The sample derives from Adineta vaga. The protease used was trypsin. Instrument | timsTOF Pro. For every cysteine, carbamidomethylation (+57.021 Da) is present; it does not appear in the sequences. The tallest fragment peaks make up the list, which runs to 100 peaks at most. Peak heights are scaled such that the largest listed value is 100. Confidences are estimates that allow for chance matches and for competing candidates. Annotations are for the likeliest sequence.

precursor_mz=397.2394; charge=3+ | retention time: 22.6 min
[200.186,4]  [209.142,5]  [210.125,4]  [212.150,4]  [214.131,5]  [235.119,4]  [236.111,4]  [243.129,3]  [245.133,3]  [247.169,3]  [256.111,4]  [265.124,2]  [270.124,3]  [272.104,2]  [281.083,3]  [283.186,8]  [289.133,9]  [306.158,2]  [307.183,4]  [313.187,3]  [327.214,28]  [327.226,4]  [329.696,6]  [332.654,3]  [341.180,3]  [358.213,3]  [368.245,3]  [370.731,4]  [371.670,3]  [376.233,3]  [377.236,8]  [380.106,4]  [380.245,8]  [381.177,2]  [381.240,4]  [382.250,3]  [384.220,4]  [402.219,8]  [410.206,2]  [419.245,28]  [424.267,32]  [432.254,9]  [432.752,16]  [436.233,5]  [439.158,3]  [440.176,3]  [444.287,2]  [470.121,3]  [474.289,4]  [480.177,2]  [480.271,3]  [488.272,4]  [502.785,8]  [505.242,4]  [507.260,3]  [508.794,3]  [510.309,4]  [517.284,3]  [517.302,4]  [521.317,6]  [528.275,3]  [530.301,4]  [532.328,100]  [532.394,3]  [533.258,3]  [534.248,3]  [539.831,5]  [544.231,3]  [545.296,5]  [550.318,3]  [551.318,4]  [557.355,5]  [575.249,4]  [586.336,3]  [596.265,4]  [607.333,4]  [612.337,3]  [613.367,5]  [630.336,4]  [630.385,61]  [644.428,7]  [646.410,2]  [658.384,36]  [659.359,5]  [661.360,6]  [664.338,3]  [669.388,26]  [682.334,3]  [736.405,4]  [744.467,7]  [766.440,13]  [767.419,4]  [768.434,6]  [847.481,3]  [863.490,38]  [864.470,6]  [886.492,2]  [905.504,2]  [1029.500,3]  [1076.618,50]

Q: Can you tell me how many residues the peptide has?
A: 10 amino acid residues.

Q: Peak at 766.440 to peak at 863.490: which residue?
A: That is a gap of 97.050, so it matches proline (P) (residue mass 97.053).

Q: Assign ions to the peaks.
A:
210.125	y3(2+)
214.131	int. GR
235.119	int. PH
245.133	int. IM
289.133	y2-NH3
306.158	y2
327.214	b3
329.696	b6(2+)
377.236	b7-H2O(2+)
402.219	y3-NH3
419.245	y3
424.267	b4
432.254	y7(2+)
488.272	int. RPPH
510.309	y8(2+)
521.317	b5
530.301	y9-NH3(2+)
532.328	y4
630.385	a6
658.384	b6
669.388	y5
766.440	y6
863.490	y7
1076.618	y9

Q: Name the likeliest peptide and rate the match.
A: LGRPPHLIMR (99%)

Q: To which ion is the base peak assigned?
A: At m/z 532.328: y4, corresponding to the last 4 residues (LIMR), charge 1+.

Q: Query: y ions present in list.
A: y2, y3, y4, y5, y6, y7, y8 and y9.